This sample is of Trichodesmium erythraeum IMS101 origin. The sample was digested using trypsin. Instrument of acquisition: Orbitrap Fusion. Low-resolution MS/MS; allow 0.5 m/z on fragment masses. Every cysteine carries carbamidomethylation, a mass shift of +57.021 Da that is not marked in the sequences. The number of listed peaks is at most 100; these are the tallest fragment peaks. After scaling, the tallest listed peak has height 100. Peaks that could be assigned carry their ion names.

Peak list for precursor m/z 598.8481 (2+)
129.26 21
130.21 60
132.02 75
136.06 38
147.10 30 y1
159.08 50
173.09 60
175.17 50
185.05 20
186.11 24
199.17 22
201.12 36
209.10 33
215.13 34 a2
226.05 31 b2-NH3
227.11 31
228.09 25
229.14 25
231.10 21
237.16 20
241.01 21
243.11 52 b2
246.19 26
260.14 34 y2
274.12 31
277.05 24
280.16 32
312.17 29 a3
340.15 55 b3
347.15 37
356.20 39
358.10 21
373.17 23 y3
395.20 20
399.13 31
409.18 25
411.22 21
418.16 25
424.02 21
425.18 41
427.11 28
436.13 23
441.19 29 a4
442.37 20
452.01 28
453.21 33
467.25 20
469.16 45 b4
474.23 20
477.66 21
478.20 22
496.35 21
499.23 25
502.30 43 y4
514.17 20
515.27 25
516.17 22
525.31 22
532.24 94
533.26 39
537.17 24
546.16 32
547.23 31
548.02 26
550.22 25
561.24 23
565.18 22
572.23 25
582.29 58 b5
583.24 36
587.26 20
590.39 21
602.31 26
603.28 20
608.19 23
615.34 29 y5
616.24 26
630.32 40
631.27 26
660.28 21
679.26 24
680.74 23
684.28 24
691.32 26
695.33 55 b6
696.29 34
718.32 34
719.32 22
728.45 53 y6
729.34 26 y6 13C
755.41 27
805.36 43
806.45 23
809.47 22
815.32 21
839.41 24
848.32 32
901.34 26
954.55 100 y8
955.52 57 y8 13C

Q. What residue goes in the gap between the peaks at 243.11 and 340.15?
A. The residue mass of proline (P) is 97.05, which matches the gap of 97.04.

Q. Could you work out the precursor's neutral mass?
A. 1195.682 Da, found by subtracting 1.00728 from the m/z and multiplying the difference by 2.

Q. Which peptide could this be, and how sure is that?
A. NQPEILELLK
Conf.: confident, 99%
Other possibilities: none found